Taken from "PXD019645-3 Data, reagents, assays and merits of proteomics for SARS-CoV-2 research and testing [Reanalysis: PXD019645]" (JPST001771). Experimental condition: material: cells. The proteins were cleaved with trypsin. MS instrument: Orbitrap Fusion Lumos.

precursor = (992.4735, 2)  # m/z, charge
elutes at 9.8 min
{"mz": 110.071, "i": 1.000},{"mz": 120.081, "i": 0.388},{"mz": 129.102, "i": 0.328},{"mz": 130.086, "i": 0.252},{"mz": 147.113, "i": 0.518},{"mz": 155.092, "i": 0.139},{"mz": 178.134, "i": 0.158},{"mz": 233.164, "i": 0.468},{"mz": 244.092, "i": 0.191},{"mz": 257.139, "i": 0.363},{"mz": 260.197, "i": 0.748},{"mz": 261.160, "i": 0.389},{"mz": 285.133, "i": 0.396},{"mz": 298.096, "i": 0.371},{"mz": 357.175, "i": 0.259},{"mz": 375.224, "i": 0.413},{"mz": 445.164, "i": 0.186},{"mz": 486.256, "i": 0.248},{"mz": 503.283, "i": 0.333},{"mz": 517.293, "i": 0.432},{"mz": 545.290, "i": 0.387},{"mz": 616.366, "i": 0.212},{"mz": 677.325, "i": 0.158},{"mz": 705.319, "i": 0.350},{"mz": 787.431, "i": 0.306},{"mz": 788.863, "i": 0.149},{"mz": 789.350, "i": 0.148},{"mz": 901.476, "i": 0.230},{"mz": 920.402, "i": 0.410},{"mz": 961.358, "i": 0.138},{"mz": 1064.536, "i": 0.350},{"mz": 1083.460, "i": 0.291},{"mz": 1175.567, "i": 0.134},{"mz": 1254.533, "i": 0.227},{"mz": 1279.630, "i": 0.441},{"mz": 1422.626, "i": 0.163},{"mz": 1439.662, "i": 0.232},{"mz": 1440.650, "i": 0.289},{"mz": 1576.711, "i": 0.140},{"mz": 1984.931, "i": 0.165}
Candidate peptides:
  LFFHC(+57.02)SQYNGNLQDLK (prob. 0.99)
Precursor mass error: +0.8 ppm; Intensity explained: 89%; Cleavages seen: 13 of 15; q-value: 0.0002; Precursor neutral mass: 1982.932 Da
Peaks accounted for: 110.07 (immonium H) | 260.20 (y2) | 147.11 (y1) | 233.16 (a2) | 1279.63 (y11) | 517.29 (a4) | 375.22 (y3) | 920.40 (b7) | 285.13 (internal-FH) | 261.16 (b2) | 120.08 (immonium F) | 545.29 (b4) | 298.10 (internal-HC(+57.02)) | 257.14 (internal-FH-28) | 705.32 (b5) | 1064.54 (y9) | 503.28 (y4) | 129.10 (y1-18) | 787.43 (y7) | 357.18 (internal-LQD) | 130.09 (y1-17) | 486.26 (y4-17) | 1439.66 (y12) | 901.48 (y8) | 1254.53 (b10) | 616.37 (y5) | 244.09 (internal-QD) | 445.16 (internal-FHC(+57.02)) | 1422.63 (y12-17) | 677.33 (a5) | 788.86 (y13(2+)) | 1576.71 (y13) | 1175.57 (y10-17)